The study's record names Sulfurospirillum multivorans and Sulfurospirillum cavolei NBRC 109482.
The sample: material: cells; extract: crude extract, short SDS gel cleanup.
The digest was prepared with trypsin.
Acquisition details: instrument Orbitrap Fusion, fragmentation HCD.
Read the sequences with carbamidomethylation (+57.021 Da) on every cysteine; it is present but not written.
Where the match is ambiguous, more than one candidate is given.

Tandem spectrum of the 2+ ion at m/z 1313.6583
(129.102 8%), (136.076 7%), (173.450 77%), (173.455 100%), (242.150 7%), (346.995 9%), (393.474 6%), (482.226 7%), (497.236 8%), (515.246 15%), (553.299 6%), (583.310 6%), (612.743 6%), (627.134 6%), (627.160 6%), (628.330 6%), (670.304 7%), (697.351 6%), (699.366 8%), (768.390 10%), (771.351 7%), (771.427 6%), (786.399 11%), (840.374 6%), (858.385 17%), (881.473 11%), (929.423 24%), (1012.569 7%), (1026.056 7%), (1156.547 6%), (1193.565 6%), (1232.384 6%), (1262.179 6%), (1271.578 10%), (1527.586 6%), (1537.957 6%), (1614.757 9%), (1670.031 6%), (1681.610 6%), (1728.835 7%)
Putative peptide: ALQSDIASLLTELDNIASTTSYN(deam)GK
Conf.: high, 90%
PTMs: deamidation on N23
Calculated mass: 2625.3021 Da
Mass error: -0.0 ppm
Bond coverage: 12 of 24
Source protein: Flagellin (SMUL_3194, A0AA86AP01)
Location: 111-135
Organism: Sulfurospirillum multivorans
Identified fragments:
929.423,y9
858.385,y8
515.246,b5
881.473,b9-H2O
786.399,b8
1271.578,y12
768.390,b8-H2O
1614.757,y15
129.102,y1-H2O
497.236,b5-H2O
699.366,b7
670.304,y6
1012.569,b10
482.226,y4
771.351,y7
136.076,imm Y
628.330,b6
1156.547,y11
840.374,y8-H2O